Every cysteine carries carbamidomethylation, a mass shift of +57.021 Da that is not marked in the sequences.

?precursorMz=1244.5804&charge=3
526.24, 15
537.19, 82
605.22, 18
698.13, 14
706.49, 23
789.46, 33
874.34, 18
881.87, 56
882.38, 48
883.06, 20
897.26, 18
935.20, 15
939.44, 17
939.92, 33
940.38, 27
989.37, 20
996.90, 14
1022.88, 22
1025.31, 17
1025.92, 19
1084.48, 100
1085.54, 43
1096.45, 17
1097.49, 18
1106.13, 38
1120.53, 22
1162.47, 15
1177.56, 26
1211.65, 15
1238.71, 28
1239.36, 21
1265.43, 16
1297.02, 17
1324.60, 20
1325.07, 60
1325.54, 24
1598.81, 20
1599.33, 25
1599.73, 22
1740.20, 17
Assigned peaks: 1084.48: b10 | 537.19: y4 | 1325.07: y24++ | 881.87: y15++ | 1085.54: b10 iso1 | 939.92: y16++ | 1238.71: prec-H2O+++ | 1177.56: y10 | 1120.53: b31+++ | 1025.31: y28+++ | 526.24: b5-H2O | 996.90: y17++
Top hit: FVTVPDRGPN[Deamidated]GAPTDVDDDGENERPFALPDYQAR (tentative, 45%)
Observed mass: 3730.719 Da

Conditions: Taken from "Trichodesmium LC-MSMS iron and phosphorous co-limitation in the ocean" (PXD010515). The biological source of the sample is Trichodesmium erythraeum IMS101. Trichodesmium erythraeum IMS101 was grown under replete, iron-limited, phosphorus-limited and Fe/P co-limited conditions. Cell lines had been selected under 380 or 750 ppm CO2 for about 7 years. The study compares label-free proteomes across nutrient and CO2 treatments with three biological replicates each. Conditions of this sample: strain: IMS101. Proteolytic enzyme: trypsin. MS used: Orbitrap Fusion. Fragment tolerance: 0.5 m/z.